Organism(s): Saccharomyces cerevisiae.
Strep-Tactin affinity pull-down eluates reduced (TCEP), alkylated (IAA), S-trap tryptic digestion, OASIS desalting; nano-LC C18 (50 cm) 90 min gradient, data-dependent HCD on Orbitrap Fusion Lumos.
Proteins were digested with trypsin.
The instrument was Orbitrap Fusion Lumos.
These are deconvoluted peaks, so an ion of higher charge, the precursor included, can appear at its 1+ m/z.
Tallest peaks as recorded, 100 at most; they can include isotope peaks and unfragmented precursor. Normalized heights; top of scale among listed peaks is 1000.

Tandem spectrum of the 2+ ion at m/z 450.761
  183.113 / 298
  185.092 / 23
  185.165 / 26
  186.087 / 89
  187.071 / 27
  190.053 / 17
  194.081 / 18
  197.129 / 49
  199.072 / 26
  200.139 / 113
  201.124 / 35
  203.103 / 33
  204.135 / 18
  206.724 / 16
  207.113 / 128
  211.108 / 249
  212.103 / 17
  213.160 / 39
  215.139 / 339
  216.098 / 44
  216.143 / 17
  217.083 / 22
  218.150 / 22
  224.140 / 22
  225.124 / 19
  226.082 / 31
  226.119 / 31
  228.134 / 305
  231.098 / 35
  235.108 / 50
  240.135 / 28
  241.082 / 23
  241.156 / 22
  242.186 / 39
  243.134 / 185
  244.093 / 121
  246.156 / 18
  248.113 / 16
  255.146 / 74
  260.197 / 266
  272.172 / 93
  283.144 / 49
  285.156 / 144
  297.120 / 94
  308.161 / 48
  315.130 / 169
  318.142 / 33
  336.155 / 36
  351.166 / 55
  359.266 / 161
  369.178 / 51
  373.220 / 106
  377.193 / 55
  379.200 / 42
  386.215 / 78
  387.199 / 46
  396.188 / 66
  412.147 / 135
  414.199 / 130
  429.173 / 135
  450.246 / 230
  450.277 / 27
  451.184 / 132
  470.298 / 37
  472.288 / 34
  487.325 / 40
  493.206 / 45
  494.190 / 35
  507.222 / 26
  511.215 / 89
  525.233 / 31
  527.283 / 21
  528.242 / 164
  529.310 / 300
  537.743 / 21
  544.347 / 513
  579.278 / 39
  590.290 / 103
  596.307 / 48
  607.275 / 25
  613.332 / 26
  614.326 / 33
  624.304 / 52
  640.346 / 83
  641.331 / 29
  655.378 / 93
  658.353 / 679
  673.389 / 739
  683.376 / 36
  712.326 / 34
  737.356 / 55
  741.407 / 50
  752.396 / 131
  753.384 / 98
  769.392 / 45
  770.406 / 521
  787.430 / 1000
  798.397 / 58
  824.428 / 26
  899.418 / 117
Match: LNEGQVIK
Chance of being right: 0.99
Calculated mass: 899.5076 Da | Intensity explained: 51% | Bonds covered: 6 of 7 | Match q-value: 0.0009 | Source protein: Acetyl-CoA carboxylase, mitochondrial (HFA1, P32874) | Location: 2176-2183 | Species: Saccharomyces cerevisiae | Precursor neutral mass: 899.507 Da | Order not fixed by the main ion series: I7-K8
Annotated peaks:
ion	m/z
y2	260.197
y3	359.266
y4	487.325
y5	544.347
y6	673.389
y7	787.430
b2	228.134
b4	414.199
b6	641.331
y2-18	242.186
y4-17	470.298
y6-18	655.378
y7-17	770.406
b2-17	211.108
b4-18	396.188
b5-17	525.233
b6-17	624.304
a2	200.139
a6	613.332
int VI-28	185.165
int GQ	186.087
int EG	187.071
int VI	213.160
int NE-28	216.098
int NE-18	226.082
int NE	244.093
int GQV	285.156
int EGQ-18	297.120
int EGQ	315.130
int NEGQ	429.173